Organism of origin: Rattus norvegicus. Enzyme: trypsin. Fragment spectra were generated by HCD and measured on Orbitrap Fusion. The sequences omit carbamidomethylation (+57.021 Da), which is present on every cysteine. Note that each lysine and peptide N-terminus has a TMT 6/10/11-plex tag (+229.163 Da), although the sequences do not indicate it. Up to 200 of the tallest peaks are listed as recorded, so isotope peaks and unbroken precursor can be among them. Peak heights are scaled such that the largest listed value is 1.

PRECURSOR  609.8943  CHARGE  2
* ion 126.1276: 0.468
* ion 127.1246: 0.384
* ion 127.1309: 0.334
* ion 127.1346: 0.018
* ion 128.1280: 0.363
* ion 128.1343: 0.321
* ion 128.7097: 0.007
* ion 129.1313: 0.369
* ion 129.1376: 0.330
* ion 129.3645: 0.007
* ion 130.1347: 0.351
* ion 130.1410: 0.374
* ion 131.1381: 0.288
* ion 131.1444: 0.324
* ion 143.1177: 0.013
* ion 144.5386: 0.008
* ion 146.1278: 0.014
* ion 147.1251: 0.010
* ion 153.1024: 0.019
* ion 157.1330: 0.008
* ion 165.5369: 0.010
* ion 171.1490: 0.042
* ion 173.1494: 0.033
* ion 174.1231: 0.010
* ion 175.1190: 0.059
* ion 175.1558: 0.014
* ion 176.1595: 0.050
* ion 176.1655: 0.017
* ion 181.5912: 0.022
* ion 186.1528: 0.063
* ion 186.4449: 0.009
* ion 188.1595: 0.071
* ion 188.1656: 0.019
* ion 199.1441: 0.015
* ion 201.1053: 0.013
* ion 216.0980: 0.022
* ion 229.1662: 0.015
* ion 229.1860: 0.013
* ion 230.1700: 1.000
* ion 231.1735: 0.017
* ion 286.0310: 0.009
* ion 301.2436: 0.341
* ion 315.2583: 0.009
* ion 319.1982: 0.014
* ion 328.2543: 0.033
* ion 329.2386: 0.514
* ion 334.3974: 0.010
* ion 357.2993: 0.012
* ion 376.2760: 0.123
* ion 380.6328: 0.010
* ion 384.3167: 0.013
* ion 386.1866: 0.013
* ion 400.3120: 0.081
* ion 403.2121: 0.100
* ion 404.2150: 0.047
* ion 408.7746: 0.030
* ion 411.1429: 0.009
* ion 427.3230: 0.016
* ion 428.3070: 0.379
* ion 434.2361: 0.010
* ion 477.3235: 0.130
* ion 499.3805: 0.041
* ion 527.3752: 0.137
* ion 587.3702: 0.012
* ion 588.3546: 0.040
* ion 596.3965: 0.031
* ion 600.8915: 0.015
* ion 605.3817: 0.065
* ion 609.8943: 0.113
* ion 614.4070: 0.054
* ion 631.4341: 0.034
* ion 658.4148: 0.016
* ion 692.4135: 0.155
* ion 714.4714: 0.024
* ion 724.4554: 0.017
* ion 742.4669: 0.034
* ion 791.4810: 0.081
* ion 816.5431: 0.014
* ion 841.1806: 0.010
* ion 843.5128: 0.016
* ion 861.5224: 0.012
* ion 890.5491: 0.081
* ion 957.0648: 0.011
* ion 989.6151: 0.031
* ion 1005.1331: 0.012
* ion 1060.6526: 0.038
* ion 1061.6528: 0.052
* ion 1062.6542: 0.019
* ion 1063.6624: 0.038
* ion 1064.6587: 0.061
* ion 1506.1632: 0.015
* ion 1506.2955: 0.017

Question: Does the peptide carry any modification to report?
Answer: Modifications to report: none.

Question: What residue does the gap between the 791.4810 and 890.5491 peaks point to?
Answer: The gap equals 99.0681 and corresponds to valine (V), which has a residue mass of 99.0684.

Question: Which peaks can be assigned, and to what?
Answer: 376.2760 (y1 +K), 477.3235 (y2 +T), 605.3817 (y3 +Q), 692.4135 (y4 +S), 791.4810 (y5 +V), 890.5491 (y6 +V), 329.2386 (b1 +V), 428.3070 (b2 +V), 527.3752 (b3 +V), 614.4070 (b4 +S), 742.4669 (b5 +Q), 843.5128 (b6 +T), 587.3702 (y3-H2O), 588.3546 (y3-NH3), 596.3965 (b4-H2O), 724.4554 (b5-H2O), 301.2436 (a1), 400.3120 (a2), 499.3805 (a3), 714.4714 (a5), 600.8915 (p-H2O^2), 609.8943 (p^2), 171.1490 (VV-CO internal), 199.1441 (VV internal), 216.0980 (SQ internal), 230.1700 (intact tag), 126.1276 (reporter), 127.1246 (reporter), 127.1309 (reporter), 127.1346 (reporter), 128.1280 (reporter), 128.1343 (reporter), 129.1313 (reporter), 129.1376 (reporter), 130.1347 (reporter), 130.1410 (reporter), 131.1381 (reporter), 131.1444 (reporter), 231.1735 (intact tag+i)

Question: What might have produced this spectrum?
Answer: VVVSQTK [almost certain, 99%]

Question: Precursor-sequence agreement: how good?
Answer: Calculated m/z: 609.8947; error: -0.7 ppm.

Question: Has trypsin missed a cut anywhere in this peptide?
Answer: There are none.